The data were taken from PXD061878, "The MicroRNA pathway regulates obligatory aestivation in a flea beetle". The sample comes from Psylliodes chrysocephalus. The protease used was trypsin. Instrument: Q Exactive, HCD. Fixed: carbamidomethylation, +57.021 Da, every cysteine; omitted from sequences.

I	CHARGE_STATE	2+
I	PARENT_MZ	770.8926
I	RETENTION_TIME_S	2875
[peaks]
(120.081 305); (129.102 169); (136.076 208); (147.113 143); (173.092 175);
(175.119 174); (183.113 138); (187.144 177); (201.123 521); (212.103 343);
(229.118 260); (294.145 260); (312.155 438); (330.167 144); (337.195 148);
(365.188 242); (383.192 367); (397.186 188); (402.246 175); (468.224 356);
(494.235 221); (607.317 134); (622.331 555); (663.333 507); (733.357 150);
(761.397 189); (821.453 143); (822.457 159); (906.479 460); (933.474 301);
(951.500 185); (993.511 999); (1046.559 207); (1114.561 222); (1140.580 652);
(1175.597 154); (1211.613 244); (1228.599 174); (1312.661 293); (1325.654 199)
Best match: EVTAFSGNIGYGGLR, probability 0.99
Mods: none
Molecular formula: C68H105N19O22
Calculated monoisotopic mass: 1539.7682 Da
Mass error: +1.6 ppm
Backbone bonds with an ion: 8 of 14
Species: Psylliodes chrysocephalus
Order taken from the database: E1-V2, G7-I9, G10-Y11, G12-L14
Fragment matches:
mz,ion
993.511,y10
1140.580,y11
622.331,y6
201.123,a2
906.479,y9
312.155,b3-H2O
383.192,b4-H2O
120.081,imm(F)
1312.661,y13
229.118,b2
1211.613,y12
136.076,imm(Y)
173.092,int. TA
402.246,y4
175.119,y1
330.167,b3